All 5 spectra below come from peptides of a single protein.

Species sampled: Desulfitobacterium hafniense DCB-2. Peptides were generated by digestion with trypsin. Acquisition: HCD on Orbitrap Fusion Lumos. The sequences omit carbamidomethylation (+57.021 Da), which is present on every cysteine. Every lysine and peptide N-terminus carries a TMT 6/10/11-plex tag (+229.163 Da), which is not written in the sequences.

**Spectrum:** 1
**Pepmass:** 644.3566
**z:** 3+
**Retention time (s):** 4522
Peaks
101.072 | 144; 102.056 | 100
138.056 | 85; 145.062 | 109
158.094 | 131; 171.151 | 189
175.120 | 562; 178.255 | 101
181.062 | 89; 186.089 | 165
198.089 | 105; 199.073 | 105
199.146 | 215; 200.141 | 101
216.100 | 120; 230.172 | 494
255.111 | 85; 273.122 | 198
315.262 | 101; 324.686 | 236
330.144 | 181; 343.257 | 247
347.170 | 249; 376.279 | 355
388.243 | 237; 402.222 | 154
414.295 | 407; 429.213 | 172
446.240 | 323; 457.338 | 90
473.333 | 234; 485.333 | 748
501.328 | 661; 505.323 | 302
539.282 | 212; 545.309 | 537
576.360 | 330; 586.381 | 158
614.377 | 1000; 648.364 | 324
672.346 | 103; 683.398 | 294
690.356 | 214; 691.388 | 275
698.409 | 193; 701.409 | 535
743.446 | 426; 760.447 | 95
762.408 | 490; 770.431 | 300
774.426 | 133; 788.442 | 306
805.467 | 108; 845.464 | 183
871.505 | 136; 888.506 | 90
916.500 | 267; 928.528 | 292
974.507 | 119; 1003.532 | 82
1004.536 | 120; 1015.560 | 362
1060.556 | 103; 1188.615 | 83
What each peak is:
- imm. Q, 101.072
- imm. E, 102.056
- internal-SG, 145.062
- y1-NH3, 158.094
- internal-VV-CO, 171.151
- y1, 175.120
- internal-GQ, 186.089
- internal-SQ-H2O, 198.089
- internal-VV, 199.146
- internal-SQ, 216.100
- cleaved tag, 230.172
- y2-NH3, 273.122
- a1, 315.262
- y3-NH3, 330.144
- b1, 343.257
- y3, 347.170
- b2, 414.295
- y4-NH3, 429.213
- y4, 446.240
- a3, 457.338
- b3, 485.333
- y5, 545.309
- a4, 586.381
- b4, 614.377
- b5-H2O, 683.398
- b5, 701.409
- y7, 743.446
- a6, 760.447
- b6-H2O, 770.431
- b6, 788.442
- y8, 871.505
- a7, 888.506
- b7, 916.500
- y9, 928.528
- b8, 1003.532
- y10, 1015.560
- b9, 1060.556
- b10, 1188.615
Shortlist:
* LAAESSQSGQVVVVGDR (high, 99%)

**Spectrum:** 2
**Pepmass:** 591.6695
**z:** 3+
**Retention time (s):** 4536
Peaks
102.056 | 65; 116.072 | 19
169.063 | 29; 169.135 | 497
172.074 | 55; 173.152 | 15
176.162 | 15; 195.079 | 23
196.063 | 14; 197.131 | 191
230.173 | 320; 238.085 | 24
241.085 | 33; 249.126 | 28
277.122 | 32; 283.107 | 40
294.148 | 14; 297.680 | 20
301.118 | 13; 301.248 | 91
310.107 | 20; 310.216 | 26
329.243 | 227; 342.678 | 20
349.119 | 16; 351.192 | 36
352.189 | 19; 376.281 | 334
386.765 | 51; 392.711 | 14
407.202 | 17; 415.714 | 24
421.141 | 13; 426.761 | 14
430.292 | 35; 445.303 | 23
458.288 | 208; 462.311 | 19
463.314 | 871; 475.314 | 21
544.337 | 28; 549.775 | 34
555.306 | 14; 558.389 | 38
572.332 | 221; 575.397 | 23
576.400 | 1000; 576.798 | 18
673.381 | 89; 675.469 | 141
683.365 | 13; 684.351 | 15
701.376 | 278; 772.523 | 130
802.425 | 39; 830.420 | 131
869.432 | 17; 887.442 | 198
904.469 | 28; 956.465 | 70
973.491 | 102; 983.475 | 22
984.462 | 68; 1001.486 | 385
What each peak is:
- imm. E, 102.056
- internal-PV-CO, 169.135
- internal-GN, 172.074
- internal-PV, 197.131
- cleaved tag, 230.173
- internal-EGN-H2O, 283.107
- internal-EGN, 301.118
- a1, 301.248
- internal-PVL, 310.216
- b1, 329.243
- y1, 376.281
- y5++, 386.765
- a2, 430.292
- y2-H2O, 445.303
- b2, 458.288
- y2, 463.314
- a3, 544.337
- b3-NH3, 555.306
- y3-H2O, 558.389
- b3, 572.332
- y3, 576.400
- a4, 673.381
- y4, 675.469
- b4-H2O, 683.365
- b4-NH3, 684.351
- b4, 701.376
- y5, 772.523
- a5, 802.425
- b5, 830.420
- b6-H2O, 869.432
- b6, 887.442
- a7, 973.491
- b7-H2O, 983.475
- b7-NH3, 984.462
- b7, 1001.486
Shortlist:
* VENEEGNPVLSK (high, 99%)

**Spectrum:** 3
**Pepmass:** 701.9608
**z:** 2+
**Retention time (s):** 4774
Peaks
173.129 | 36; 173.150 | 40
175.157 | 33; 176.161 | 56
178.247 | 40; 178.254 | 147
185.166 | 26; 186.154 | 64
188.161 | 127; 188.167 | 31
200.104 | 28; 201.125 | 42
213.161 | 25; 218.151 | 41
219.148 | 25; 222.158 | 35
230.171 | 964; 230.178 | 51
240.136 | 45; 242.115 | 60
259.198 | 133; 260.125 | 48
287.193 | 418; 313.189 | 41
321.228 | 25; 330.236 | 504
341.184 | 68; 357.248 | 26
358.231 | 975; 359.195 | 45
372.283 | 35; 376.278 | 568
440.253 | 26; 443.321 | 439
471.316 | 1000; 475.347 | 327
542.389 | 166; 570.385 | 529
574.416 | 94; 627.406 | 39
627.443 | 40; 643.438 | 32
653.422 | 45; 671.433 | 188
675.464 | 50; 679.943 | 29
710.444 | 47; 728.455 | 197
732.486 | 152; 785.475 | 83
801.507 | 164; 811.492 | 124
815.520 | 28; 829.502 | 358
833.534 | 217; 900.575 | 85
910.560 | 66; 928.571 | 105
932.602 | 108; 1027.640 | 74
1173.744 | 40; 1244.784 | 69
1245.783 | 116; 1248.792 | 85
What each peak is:
- internal-VT-CO, 173.129
- internal-LV-CO, 185.166
- internal-VT, 201.125
- internal-LV, 213.161
- cleaved tag, 230.171
- internal-TGT-H2O, 242.115
- a1, 259.198
- internal-TGT, 260.125
- b1, 287.193
- a2, 330.236
- b2, 358.231
- internal-VTGT, 359.195
- y1, 376.278
- a3, 443.321
- b3, 471.316
- y2, 475.347
- a4, 542.389
- b4, 570.385
- y3, 574.416
- a5, 643.438
- b5-H2O, 653.422
- b5, 671.433
- y4, 675.464
- b6-H2O, 710.444
- b6, 728.455
- y5, 732.486
- a7, 801.507
- b7-H2O, 811.492
- y6-H2O, 815.520
- b7, 829.502
- y6, 833.534
- a8, 900.575
- b8-H2O, 910.560
- b8, 928.571
- y7, 932.602
- b9, 1027.640
Shortlist:
* GALVTGTVVK (high, 99%)

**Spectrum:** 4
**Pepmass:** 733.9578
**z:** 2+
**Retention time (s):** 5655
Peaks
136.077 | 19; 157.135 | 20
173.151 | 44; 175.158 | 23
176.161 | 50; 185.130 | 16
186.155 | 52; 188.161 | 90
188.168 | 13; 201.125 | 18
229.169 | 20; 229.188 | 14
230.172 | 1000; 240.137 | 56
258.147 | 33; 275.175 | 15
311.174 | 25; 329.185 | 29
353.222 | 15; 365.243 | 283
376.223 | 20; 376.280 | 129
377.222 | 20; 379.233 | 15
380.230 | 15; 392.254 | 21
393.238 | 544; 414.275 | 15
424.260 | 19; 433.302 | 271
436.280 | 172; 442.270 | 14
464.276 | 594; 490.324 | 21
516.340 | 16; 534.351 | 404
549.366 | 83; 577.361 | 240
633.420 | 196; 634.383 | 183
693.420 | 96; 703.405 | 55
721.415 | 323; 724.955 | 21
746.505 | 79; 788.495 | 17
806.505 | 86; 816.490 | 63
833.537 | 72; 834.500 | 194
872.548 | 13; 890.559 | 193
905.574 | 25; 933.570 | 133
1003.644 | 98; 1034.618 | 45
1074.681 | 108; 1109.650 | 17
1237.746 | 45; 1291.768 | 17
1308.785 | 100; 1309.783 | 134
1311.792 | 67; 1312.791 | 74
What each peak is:
- imm. Y, 136.077
- internal-AL-CO, 157.135
- internal-AL, 185.130
- internal-SL, 201.125
- cleaved tag, 230.172
- internal-LGS-H2O, 240.137
- internal-LGS, 258.147
- internal-ALGS, 329.185
- a1, 365.243
- y1, 376.280
- b1, 393.238
- y2, 433.302
- a2, 436.280
- b2, 464.276
- y3-H2O, 516.340
- y3, 534.351
- a3, 549.366
- b3, 577.361
- y4, 633.420
- b4, 634.383
- a5, 693.420
- b5-H2O, 703.405
- b5, 721.415
- parent-H2O++, 724.955
- y5, 746.505
- a6, 806.505
- b6-H2O, 816.490
- y6, 833.537
- b6, 834.500
- y7-H2O, 872.548
- y7, 890.559
- a7, 905.574
- b7, 933.570
- y8, 1003.644
- b8, 1034.618
- y9, 1074.681
Shortlist:
* YALGSLVTGK (high, 99%)

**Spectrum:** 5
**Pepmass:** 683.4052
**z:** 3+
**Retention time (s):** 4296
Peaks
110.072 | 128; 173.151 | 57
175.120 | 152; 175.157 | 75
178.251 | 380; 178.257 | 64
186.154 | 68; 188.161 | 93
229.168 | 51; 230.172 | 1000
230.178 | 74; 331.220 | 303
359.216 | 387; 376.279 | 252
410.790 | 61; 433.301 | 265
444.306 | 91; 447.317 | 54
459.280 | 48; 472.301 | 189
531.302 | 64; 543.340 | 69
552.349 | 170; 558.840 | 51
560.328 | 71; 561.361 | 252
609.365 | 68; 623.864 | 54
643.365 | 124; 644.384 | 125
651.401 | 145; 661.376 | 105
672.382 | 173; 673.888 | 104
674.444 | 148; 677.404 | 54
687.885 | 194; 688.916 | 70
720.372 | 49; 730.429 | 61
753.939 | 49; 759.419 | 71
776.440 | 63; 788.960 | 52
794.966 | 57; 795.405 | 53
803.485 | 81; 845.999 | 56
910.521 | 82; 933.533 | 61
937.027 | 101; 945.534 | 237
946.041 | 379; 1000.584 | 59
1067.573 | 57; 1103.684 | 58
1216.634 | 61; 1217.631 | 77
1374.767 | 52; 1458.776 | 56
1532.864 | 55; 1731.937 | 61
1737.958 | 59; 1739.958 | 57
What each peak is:
- cleaved tag, 230.172
- a1, 331.220
- b1, 359.216
- y1, 376.279
- y2, 433.301
- a2, 444.306
- b2, 472.301
- b3, 543.340
- b6++, 558.840
- y3, 561.361
- a4, 644.384
- b4, 672.382
- y4, 674.444
- parent-H2O+++, 677.404
- b8++, 687.885
- y8++, 688.916
- b5, 759.419
- y10++, 788.960
- y5, 803.485
- b8, 1374.767
Shortlist:
* ELAESKEEIQGK (high, 99%)

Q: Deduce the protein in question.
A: 4-hydroxy-3-methylbut-2-enyl diphosphate reductase (ispH, B8G2Q3).

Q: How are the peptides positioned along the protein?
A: LAAESSQSGQVVVVGDR (103-119), GALVTGTVVK (298-307), VENEEGNPVLSK (355-366), ELAESKEEIQGK (380-391), YALGSLVTGK (553-562).

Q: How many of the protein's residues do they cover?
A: The sequence coverage is 61 of 661 residues, equal to 9%.